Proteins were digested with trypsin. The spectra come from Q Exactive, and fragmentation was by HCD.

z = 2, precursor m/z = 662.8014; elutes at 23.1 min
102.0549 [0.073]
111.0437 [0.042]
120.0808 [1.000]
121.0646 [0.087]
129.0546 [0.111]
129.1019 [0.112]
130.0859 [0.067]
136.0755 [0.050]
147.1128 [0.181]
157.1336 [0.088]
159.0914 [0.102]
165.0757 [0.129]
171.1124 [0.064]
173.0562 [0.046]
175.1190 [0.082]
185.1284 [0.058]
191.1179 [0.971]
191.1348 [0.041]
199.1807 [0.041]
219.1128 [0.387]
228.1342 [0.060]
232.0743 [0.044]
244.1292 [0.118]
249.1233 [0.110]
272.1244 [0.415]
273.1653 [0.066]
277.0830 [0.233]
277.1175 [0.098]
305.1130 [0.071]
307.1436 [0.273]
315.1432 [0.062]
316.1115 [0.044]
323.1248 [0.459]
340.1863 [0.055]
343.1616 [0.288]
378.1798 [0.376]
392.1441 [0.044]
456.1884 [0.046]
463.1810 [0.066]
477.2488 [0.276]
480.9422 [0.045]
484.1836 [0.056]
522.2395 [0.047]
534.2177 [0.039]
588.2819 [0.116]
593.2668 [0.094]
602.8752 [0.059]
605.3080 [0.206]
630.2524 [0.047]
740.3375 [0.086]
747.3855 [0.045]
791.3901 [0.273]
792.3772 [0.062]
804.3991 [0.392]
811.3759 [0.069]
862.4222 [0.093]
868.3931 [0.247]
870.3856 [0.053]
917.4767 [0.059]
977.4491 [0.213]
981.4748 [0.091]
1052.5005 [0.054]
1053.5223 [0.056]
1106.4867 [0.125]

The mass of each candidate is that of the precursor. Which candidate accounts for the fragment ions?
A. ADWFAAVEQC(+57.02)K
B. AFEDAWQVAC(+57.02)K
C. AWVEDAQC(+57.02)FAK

Choice B (AFEDAWQVAC(+57.02)K). Ion matches (b and y): 2 for A, 12 for B and 1 for C.

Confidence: 99%
What each peak is:
mz,ion
147.1128,y1
307.1436,y2
378.1798,y3
477.2488,y4
605.3080,y5
791.3901,y6
862.4222,y7
977.4491,y8
1106.4867,y9
219.1128,b2
463.1810,b4
534.2177,b5
129.1019,y1-H2O
130.0859,y1-NH3
588.2819,y5-NH3
191.1179,a2
171.1124,int VA
228.1342,int QV
232.0743,int AC(+57.02)
249.1233,int FE-CO
277.1175,int FE
315.1432,int WQ
316.1115,int EDA
392.1441,int FED
102.0549,imm(E)
120.0808,imm(F)
159.0914,imm(W)
Further peaks fit a co-eluting peptide: DGVAIGAFAAM(+15.99)ER (2+), giving b2 173.0562, y1 175.1190, b3 272.1244, b4 343.1616, y5 593.2668, y6 740.3375, y7 811.3759, y8 868.3931, y9 981.4748